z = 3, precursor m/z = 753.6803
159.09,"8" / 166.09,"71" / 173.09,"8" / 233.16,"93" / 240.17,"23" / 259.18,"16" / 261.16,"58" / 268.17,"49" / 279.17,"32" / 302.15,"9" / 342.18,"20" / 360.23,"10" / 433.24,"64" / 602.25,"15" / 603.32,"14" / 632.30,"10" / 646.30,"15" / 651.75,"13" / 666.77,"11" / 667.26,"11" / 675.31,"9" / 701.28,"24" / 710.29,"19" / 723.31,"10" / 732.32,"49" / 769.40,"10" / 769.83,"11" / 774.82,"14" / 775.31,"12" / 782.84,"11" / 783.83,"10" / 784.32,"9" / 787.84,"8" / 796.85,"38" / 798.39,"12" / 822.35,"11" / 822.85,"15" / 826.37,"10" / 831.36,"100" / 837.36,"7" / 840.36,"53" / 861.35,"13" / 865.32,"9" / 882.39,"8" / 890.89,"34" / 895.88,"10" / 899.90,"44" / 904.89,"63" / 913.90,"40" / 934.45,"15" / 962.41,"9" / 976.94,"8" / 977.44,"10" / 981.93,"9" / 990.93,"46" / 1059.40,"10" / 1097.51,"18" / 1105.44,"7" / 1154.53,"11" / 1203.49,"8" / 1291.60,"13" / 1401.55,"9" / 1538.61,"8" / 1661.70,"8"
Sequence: FIVNEGHHYGHGDESFPGLF (confident)
Molecular formula: C105H139N27O30; Theoretical neutral mass: 2258.0181 Da; Precursor mass error: +0.4 ppm; Explained intensity: 63%; Cleavages seen: 12 of 19; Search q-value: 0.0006; Source protein: Larval serum protein 2 (Lsp2, Q24388); Residues: 378-397; Organism: Drosophila melanogaster; Specificity: one end was not made by the enzyme; Order taken from the database: F1-I2, N4-H8, G12-D13, P17-G18
Assigned peaks:
166.09	y(1)
233.16	a(2)
261.16	b(2)
268.17	internal PGL
279.17	y(2)
302.15	internal FPG
360.23	b(3)
433.24	y(4)
646.30	b(11)++
723.31	b(13)-H2O++
732.32	b(13)++
787.84	b(14)-H2O++
796.85	b(14)++
831.36	b(15)-H2O++
840.36	b(15)++
904.89	b(16)-H2O++
913.90	b(16)++
934.45	b(8)
981.93	b(18)-H2O++
990.93	b(18)++
1097.51	b(9)
1154.53	b(10)
1291.60	b(11)
1661.70	b(15)-H2O

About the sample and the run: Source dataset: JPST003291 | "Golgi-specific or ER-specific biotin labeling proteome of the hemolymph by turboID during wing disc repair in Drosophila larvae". Material from Drosophila melanogaster was analysed. Recorded for this sample: material: larval hemolymph; genotype: fat body Mgat2-V5-TurboID (Golgi-targeted); treatment: wing disc ablation. Protease used: trypsin. Note that the data were acquired on Q Exactive with HCD fragmentation.